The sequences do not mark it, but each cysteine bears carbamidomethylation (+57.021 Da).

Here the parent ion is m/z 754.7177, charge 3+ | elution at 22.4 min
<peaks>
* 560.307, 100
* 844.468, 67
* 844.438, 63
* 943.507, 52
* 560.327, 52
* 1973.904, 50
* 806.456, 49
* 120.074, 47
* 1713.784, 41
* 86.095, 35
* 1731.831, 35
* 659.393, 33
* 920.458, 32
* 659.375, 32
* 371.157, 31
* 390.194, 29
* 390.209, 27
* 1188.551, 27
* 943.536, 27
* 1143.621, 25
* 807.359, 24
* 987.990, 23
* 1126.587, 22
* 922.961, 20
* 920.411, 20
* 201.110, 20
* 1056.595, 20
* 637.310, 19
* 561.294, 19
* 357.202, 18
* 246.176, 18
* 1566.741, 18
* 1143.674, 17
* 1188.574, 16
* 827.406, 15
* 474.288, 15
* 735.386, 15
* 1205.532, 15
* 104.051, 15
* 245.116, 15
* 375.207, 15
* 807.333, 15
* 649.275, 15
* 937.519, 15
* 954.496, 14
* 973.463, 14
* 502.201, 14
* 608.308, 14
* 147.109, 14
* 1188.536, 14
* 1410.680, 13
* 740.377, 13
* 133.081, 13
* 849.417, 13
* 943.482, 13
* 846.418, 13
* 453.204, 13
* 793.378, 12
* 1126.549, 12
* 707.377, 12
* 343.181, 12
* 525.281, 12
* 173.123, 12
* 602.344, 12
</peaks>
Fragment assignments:
* 147.109 = y1 +K
* 246.176 = y2 +V
* 474.288 = y4 +VE
* 602.344 = y5 +Q
* 844.438 = y7 +NQ
* 943.507 = y8 +V
* 1056.595 = y9 +L
* 1143.621 = y10 +S
* 649.275 = b6
* 807.333 = b8 +SA
* 920.411 = b9 +L
* 357.202 = y3-H2O
* 827.406 = y7-NH3
* 1126.587 = y10-NH3
* 973.463 = b10-H2O
* 1188.551 = b12-H2O
* 86.095 = immonium L/I
Peptide: FN[Deamidated]SADISALAQSLVNQQVEVK
Confidence in the match: 0.85
Formula: C98H160N26O35
Intensity explained: 26%
Backbone bonds with an ion: 11 of 20
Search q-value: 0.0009
Observed mass: 2261.131 Da

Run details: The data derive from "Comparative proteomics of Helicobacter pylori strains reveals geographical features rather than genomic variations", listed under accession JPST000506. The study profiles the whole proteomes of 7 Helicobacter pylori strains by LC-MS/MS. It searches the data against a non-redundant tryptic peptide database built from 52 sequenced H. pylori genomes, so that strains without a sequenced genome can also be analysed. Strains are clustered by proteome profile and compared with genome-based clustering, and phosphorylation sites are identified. Experimental condition: organism: Helicobacter pylori. Cleaved with trypsin.